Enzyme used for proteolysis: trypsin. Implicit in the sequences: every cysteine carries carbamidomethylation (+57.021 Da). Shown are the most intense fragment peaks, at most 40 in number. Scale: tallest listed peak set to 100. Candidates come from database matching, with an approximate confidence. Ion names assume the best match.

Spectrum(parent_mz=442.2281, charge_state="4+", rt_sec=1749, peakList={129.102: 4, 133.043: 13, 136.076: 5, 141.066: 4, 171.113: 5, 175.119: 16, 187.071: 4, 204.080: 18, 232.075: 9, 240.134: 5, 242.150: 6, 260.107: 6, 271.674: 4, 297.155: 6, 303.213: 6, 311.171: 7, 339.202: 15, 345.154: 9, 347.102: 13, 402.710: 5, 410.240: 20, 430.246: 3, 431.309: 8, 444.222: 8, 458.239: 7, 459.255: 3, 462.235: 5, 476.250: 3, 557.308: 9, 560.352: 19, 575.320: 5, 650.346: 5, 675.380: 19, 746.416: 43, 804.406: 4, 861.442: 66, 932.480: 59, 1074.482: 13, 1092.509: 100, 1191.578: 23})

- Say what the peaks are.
  y1 at 175.119 | y2 at 303.213 | y3 at 431.309 | y4 at 560.352 | y5 at 675.380 | y6 at 746.416 | y7 at 861.442 | y8 at 932.480 | y9 at 1092.509 | y10 at 1191.578 | b2 at 171.113 | b3 at 242.150 | b5 at 476.250 | b6 at 575.320 | y4-H2O++ at 271.674 | b5-H2O at 458.239 | b6-H2O at 557.308 | int. AD at 187.071 | int. CA-CO at 204.080 | int. CA at 232.075 | int. VC at 260.107 | int. CAD at 347.102 | imm(C(cam)) at 133.043

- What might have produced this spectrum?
  * IGAFSVVCADADEKKR, very high

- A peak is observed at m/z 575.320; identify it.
  The ion observed at m/z 575.320 is b6. It represents the first 6 residues (IGAFSV), charge 1+.